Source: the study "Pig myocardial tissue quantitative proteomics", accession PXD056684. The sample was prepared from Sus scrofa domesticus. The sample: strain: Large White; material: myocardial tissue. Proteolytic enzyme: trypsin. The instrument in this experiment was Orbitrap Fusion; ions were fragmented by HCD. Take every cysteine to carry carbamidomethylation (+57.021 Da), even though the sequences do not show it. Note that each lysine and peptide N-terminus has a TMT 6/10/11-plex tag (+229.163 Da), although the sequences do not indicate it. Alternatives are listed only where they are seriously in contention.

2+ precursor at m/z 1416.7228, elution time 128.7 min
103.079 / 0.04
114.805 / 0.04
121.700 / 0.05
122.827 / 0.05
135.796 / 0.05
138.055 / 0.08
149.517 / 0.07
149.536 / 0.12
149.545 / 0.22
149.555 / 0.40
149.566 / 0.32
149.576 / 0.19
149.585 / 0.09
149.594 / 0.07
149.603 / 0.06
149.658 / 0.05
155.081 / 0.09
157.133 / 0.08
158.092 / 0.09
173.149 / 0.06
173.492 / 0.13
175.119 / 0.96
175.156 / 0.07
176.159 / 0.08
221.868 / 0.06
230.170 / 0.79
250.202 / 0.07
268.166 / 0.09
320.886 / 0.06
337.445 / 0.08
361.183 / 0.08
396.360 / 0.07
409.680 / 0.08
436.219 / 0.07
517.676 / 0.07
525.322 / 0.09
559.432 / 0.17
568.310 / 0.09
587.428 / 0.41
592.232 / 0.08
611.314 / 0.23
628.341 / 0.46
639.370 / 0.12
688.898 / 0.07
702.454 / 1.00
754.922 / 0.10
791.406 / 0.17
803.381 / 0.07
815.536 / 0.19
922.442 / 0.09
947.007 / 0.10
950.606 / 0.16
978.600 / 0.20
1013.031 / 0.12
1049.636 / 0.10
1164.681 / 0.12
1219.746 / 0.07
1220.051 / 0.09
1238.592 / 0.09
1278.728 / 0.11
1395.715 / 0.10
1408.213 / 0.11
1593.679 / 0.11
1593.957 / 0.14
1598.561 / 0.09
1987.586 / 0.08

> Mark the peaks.
PG internal	155.081
y1-NH3	158.092
y1	175.119
whole tag	230.170
PGI internal	268.166
y3	361.183
a1	559.432
b1	587.428
y6-NH3	611.314
y6	628.341
b2	702.454
y7	791.406
b3	815.536
y8	922.442
b14-H2O^2	947.007
a4	950.606
b4	978.600
b5	1049.636
y12	1238.592
prec-NH3^2	1408.213

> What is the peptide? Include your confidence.
KDLYANNVMSGGTTMYPGIADR
Chance of being right: 99%
Competing matches: nothing close

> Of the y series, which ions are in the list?
y1, y3, y6, y7, y8 and y12.